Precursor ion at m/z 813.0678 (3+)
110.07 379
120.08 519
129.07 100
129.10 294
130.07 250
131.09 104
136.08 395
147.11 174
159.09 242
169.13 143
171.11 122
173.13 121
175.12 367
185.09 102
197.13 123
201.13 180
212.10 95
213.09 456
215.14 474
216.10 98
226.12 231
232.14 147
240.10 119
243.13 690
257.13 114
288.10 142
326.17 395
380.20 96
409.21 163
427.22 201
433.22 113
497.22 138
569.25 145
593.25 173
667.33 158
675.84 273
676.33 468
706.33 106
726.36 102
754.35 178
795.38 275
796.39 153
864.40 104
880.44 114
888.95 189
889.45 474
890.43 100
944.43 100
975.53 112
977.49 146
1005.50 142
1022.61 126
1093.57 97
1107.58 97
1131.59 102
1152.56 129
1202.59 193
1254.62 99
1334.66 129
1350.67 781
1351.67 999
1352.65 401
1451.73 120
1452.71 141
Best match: LEMSSLPDLTPTFNK[Carbamidomethyl]LC[Carbamidomethyl]GNSR
Certainty: moderate, 75%
Measured neutral mass: 2436.182 Da
Identified fragments: {"y1 +R": 175.12, "y4 +GNS": 433.22, "y5 +C[Carbamidomethyl]": 593.25, "y6 +L": 706.33, "y8 +NK[Carbamidomethyl]": 1005.50, "y9 +F": 1152.56, "y11 +PT": 1350.67, "y11^2+": 675.84, "y12 +T": 1451.73, "y12^2+": 726.36, "y15^2+ +PDL": 888.95, "b2 +LE": 243.13, "y11-17^2+": 667.33, "y15-17^2+": 880.44, "a2": 215.14, "internal LPD": 326.17, "internal PDLT": 427.22, "immonium F": 120.08, "y11 iso1": 1351.67}

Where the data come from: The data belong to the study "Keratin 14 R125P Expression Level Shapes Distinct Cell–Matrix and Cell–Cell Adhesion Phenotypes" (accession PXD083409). The material is from Homo sapiens. Experimental condition: material: integrin adhesion complexes from keratinocytes; time: 72 h culture; extract: DTBP-crosslinked integrin adhesion complex isolation, in-gel trypsin digestion. Peptides were produced with trypsin as the protease. Tandem mass spectra were obtained on Q Exactive HF.